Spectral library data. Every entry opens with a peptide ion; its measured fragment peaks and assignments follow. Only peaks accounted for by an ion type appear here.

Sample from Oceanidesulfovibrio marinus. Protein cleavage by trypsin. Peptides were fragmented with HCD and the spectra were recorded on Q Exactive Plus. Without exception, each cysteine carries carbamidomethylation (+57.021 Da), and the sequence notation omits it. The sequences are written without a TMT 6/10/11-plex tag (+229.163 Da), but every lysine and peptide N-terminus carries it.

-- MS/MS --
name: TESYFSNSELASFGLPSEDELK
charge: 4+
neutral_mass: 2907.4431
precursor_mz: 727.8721
m/z;relative abundance;assignment
102.055;10;immonium E
120.081;53;immonium F
136.076;30;immonium Y
157.097;7;int. PS-CO
167.081;6;int. PS-H2O
184.071;4;int. SN-H2O
185.092;13;int. PS
199.071;11;int. ES-H2O
202.082;8;int. SN
207.112;5;int. FS-CO
217.082;11;int. ES
230.170;10;tag ion
235.107;8;int. FS
245.077;9;int. ED
292.129;16;int. SFG
296.124;9;int. PSE-H2O
314.134;7;int. PSE
363.165;6;int. ASFG
376.275;100;y1
429.161;21;int. PSED
489.359;46;y2
514.776;8;y7-H2O^2
523.782;53;y7^2
547.292;8;b3
558.204;10;int. PSEDE
580.320;4;y8^2
618.402;18;y3
710.355;33;b4
733.428;20;y4
857.424;29;b5
862.471;8;y5
926.446;6;b6-H2O
944.456;12;b6
949.504;10;y6
1046.556;35;y7
1058.496;9;b7
1257.554;4;b9-NH3
1274.573;13;b9
Estimated confidence: very strong, 99%

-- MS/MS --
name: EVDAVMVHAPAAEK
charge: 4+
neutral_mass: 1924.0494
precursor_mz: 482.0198
m/z;relative abundance;assignment
102.055;19;immonium E
104.053;8;immonium M
110.071;51;immonium H
230.170;35;tag ion
244.157;22;y2-H2O^2
308.171;8;int. VHA
368.174;15;int. MVH
376.275;100;y1
439.211;10;int. MVHA
458.279;11;b2
487.306;10;y2-H2O
505.317;31;y2
555.794;26;b8^2
573.307;36;b3
576.353;10;y3
591.312;27;b9^2
644.344;34;b4
675.357;14;b11^2
743.413;11;b5
744.445;26;y5
874.453;9;b6
973.521;13;b7
Estimated confidence: very strong, 99%

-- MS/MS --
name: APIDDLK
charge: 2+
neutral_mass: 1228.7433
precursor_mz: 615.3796
m/z;relative abundance;assignment
230.170;59;tag ion
273.212;34;a1
301.207;100;b1
376.275;21;y1
441.199;5;int. PIDD
465.278;12;y6^2
489.359;48;y2
604.386;29;y3
626.369;26;b4
719.414;12;y4
741.398;26;b5
854.475;5;b6
929.550;60;y6
Estimated confidence: very strong, 98%

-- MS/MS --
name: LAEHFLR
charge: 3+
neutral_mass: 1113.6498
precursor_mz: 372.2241
m/z;relative abundance;assignment
102.055;11;immonium E
110.072;100;immonium H
112.087;2;immonium R-NH3
120.081;14;immonium F
158.092;4;y1-NH3
175.119;29;y1
230.170;9;tag ion
233.165;7;int. FL-CO
257.139;2;int. HF-CO
261.159;3;int. FL
271.176;4;y2-NH3
285.134;3;int. HF
286.668;21;y4^2
288.202;23;y2
315.259;5;a1
331.694;2;b4-H2O^2
340.699;15;b4^2
343.254;18;b1
366.220;5;p-H2O^3
386.296;4;a2
386.708;2;y6^2
414.235;2;b5^2
414.291;30;b2
418.244;3;y3-NH3
435.271;53;y3
515.339;11;a3
543.333;50;b3
572.330;10;y4
680.392;3;b4
701.375;2;y5
772.409;3;y6
Estimated confidence: very strong, 99%

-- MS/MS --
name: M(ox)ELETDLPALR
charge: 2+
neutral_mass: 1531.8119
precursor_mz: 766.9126
m/z;relative abundance;assignment
158.092;1;y1-NH3
175.119;10;y1
230.170;9;tag ion
271.176;1;y2-NH3
377.205;2;b1
439.266;3;y4-NH3
442.250;2;b2-CH4SO
456.292;2;y4
506.247;1;b2
555.334;1;b3-CH4SO
569.376;25;y5
684.371;2;b4-CH4SO
734.914;100;p-CH4SO^2
757.903;2;p-H2O^2
785.452;2;y7
900.450;14;b6-CH4SO
964.450;5;b6
1013.534;2;b7-CH4SO
1027.578;1;y9
1077.538;1;b7
1156.613;1;y10
Estimated confidence: very strong, 99%